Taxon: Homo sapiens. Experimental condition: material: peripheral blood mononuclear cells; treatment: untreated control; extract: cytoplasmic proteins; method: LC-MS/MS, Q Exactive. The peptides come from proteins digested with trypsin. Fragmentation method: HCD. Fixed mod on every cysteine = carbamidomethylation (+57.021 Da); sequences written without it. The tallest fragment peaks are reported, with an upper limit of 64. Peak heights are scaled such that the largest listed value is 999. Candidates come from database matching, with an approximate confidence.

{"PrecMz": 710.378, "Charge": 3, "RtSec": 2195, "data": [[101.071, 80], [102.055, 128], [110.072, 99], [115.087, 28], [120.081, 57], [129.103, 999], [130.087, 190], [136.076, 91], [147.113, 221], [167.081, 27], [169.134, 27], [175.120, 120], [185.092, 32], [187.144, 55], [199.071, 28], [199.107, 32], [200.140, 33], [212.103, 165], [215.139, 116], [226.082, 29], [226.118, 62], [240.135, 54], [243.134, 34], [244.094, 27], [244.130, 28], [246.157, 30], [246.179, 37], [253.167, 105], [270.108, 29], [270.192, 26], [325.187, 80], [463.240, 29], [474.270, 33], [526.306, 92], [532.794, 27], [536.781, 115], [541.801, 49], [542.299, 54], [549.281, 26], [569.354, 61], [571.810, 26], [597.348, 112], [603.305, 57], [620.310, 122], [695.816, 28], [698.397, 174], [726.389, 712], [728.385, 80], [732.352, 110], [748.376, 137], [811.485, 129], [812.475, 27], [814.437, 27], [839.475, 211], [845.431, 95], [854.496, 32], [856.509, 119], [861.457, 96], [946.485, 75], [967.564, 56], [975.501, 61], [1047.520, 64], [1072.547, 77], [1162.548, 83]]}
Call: LRQQAEIKDTTLEENNVK (0.99)
Formula: C89H153N27O33
Monoisotopic mass: 2128.1124 Da
Backbone bonds with an ion: 14 of 17
Protein match: Girdin (CCDC88A, Q3V6T2)
Residues: 841-858
Protein's organism: Homo sapiens
Measured neutral mass: 2128.112 Da
Explained peaks:
- 101.071: Q immonium
- 102.055: E immonium
- 129.103: y1-H2O
- 130.087: y1-NH3
- 147.113: y1
- 246.179: y2
- 253.167: b2-NH3
- 270.192: b2
- 474.270: y4
- 526.306: b4
- 532.794: b9-H2O++
- 541.801: b9++
- 542.299: b9++ 13C
- 569.354: a5
- 597.348: b5
- 603.305: y5
- 698.397: a6
- 726.389: b6
- 732.352: y6
- 839.475: b7
- 845.431: y7
- 946.485: y8
- 967.564: b8
- 1047.520: y9
- 1162.548: y10